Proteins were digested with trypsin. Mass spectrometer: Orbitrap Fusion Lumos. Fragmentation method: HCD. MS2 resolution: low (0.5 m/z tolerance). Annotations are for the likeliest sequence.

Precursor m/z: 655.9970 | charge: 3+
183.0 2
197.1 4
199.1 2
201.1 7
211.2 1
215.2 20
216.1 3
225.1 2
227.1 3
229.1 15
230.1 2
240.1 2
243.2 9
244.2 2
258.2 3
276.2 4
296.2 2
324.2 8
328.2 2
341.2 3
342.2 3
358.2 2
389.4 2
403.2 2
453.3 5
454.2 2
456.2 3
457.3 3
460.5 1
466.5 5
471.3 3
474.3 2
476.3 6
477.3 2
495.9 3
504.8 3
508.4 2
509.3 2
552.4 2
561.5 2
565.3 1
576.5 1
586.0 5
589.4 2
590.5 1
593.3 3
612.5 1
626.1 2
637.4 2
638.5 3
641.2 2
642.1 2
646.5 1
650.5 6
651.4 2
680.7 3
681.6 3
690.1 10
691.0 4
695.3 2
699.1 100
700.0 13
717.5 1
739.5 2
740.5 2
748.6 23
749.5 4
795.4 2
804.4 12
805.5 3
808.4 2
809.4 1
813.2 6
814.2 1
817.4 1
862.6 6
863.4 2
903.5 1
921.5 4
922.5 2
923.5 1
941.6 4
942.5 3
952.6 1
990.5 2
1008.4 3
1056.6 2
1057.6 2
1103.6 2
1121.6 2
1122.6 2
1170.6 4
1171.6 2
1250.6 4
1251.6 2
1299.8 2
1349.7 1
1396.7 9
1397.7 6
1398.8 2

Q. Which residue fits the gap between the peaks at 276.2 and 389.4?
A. The residue matching the gap of 113.2 is leucine or isoleucine (L/I), residue mass 113.1.

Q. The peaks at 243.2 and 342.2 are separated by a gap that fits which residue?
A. With a residue mass of 99.1, valine (V) matches the gap of 99.0.

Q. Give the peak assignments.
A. 276.2: y2 +EK, 389.4: y3 +L, 476.3: y4 +S, 589.4: y5 +I, 804.4: y7 +SQ, 941.6: y8 +H, 1056.6: y9 +D, 1170.6: y10 +N, 586.0: y10 2+, 1396.7: y12 +PE, 699.1: y12 2+, 748.6: y13 2+ +V, 862.6: y15 2+ +VE, 243.2: b2 +EI, 342.2: b3 +V, 258.2: y2-H2O, 690.1: y12-H2O 2+, 324.2: b3-H2O, 453.3: b4-H2O, 1008.4: b9-NH3, 215.2: a2, 454.2: b4-H2O iso1, 477.3: y4 iso1, 805.5: y7 iso1, 942.5: y8 iso1, 1171.6: y10 iso1, 1397.7: y12 iso1

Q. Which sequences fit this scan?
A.
1) EIVEVPENDHSQISLEK | confident

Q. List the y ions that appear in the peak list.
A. y2, y3, y4, y5, y7, y8, y9, y10, y12, y13 and y15.

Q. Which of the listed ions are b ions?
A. b2 and b3.